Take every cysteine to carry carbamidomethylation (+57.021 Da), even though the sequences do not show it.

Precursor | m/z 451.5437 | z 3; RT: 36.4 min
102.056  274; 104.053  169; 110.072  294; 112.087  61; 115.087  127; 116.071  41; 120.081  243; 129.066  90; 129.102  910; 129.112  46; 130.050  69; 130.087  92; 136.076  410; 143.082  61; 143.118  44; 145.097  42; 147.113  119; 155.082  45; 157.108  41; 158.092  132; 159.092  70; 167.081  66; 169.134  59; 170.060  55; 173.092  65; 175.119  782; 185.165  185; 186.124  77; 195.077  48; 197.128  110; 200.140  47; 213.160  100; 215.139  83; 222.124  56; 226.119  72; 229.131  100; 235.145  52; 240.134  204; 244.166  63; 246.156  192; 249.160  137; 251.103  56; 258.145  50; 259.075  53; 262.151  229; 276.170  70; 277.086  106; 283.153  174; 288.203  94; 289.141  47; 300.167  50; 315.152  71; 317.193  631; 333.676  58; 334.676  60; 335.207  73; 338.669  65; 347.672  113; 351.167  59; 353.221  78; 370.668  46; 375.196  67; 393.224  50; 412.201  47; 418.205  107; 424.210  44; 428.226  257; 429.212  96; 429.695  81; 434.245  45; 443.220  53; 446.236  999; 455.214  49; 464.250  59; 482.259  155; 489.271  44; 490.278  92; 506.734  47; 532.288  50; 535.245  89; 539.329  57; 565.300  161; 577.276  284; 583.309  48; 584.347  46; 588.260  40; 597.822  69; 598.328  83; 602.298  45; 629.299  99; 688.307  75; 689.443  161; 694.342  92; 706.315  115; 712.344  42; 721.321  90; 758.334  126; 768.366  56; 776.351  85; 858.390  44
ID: EKLEM(+15.99)EMEAAR, probability 0.99
PTMs: oxidation on M5
Precursor error: -1.4 ppm
Explained intensity: 45%
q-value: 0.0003
Protein: Non-POU domain-containing octamer-binding protein (Nono, Q99K48)
Protein positions: 296-306
Annotated peaks:
| m/z | ion |
|---|---|
| 446.236 | y4 |
| 175.119 | y1 |
| 317.193 | y3 |
| 577.276 | y5 |
| 102.056 | a1 |
| 428.226 | y4-H2O |
| 240.134 | b2-H2O |
| 246.156 | y2 |
| 104.053 | imm. M |
| 482.259 | b4-H2O |
| 158.092 | y1-NH3 |
| 115.087 | internal AA-CO |
| 758.334 | b6-H2O |
| 706.315 | y6 |
| 277.086 | internal EM(+15.99) |
| 229.131 | y2-NH3 |
| 629.299 | b5-H2O |
| 429.212 | y4-NH3 |
| 776.351 | b6 |
| 353.221 | b3-H2O |
| 688.307 | y6-H2O |
| 315.152 | b5-H2O++ |
| 112.087 | imm. R-NH3 |
| 143.082 | internal AA |
| 259.075 | internal EM(+15.99)-H2O |
| 258.145 | b2 |
| 300.167 | y3-NH3 |
| 583.309 | b5-CH4SO |
| 289.141 | y5++ |
| 129.112 | imm. R |
| 157.108 | y1-H2O |

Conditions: Sampled organism(s): Mus musculus. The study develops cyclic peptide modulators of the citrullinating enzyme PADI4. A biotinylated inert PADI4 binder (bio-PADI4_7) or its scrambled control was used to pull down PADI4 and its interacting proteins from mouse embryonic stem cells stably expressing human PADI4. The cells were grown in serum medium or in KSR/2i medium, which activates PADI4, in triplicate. Experimental condition: strain: E14 mouse embryonic stem cells; material: cell lysate; genotype: stable expression of human PADI4; extract: cyclic peptide pull-down. Proteolytic enzyme: trypsin. The instrument in this experiment was Q Exactive; ions were fragmented by HCD.